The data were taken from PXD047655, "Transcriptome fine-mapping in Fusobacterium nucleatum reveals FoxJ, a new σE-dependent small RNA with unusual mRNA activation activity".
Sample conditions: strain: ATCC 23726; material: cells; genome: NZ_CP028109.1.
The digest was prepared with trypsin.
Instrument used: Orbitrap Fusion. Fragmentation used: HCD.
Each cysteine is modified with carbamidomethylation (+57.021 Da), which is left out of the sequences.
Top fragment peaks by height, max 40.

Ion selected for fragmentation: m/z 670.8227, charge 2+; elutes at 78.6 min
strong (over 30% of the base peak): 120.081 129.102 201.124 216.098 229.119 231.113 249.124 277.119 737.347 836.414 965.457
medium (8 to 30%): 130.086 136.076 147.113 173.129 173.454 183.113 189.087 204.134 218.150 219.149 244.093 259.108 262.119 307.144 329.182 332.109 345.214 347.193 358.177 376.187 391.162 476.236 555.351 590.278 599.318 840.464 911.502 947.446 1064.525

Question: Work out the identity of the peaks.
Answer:
120.081: immonium F
129.102: y1-H2O
130.086: y1-NH3
147.113: y1
201.124: y2-NH3
216.098: internal NE-CO
218.150: y2
229.119: internal VE
244.093: internal NE
249.124: a2
259.108: b2-H2O
262.119: internal FN
277.119: b2
329.182: y3-H2O
347.193: y3
358.177: b3-H2O
376.187: b3
391.162: internal FNE
476.236: y4
590.278: y5
737.347: y6
836.414: y7
947.446: y8-H2O
965.457: y8
1064.525: y9

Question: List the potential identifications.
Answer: EFVEVFNEEAK
Estimated probability: 0.99

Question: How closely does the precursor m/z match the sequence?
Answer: The theoretical value, m/z 670.8221, yields a relative error of +0.9 ppm.

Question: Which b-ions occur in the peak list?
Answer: b2 and b3.

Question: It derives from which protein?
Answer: GMP synthase [glutamine-hydrolyzing] (guaA, Q8RDR4), residues 302 to 312.